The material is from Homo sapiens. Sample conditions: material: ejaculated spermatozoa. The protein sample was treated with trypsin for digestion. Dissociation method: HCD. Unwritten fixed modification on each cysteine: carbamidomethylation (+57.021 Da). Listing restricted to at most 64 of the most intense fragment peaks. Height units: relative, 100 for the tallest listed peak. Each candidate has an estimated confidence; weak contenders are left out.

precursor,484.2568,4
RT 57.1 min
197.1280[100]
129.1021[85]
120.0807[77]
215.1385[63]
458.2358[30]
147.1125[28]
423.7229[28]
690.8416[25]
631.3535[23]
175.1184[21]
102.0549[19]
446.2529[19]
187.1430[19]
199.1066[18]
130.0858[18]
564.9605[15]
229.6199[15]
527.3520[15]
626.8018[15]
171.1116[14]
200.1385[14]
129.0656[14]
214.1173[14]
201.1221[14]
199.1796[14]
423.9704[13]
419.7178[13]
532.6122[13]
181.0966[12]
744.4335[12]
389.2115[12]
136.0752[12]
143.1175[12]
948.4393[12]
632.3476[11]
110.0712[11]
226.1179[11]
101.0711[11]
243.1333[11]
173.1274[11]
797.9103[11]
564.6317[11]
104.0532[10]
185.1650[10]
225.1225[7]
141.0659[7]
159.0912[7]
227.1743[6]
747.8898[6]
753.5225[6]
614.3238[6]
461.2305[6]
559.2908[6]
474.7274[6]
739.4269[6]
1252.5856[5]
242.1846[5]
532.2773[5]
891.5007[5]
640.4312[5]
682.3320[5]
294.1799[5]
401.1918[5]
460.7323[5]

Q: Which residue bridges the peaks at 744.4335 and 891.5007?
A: The residue mass of phenylalanine (F) is 147.0684, which matches the gap of 147.0672.

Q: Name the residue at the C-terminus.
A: The residue is lysine (K).

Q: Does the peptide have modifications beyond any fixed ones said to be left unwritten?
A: No, nothing to report.

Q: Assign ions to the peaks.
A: 147.11 [y1], 389.21 [y3], 631.35 [y5], 744.43 [y6], 891.50 [y7], 446.25 [y7 2+], 1252.59 [y10], 626.80 [y10 2+], 690.84 [y11 2+], 797.91 [y13 2+], 532.28 [y13 3+], 564.63 [y14 3+], 423.72 [y14 4+], 243.13 [b2], 129.10 [y1-H2O], 130.09 [y1-NH3], 614.32 [y5-NH3], 682.33 [y11-NH3 2+], 225.12 [b2-H2O], 102.05 [a1], 215.14 [a2], 101.07 [imm Q], 104.05 [imm M], 120.08 [imm F], 423.97 [y14 4+ iso1]

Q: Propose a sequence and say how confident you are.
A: ELPTLKDMDFLNKNQK
Estimated confidence: 0.99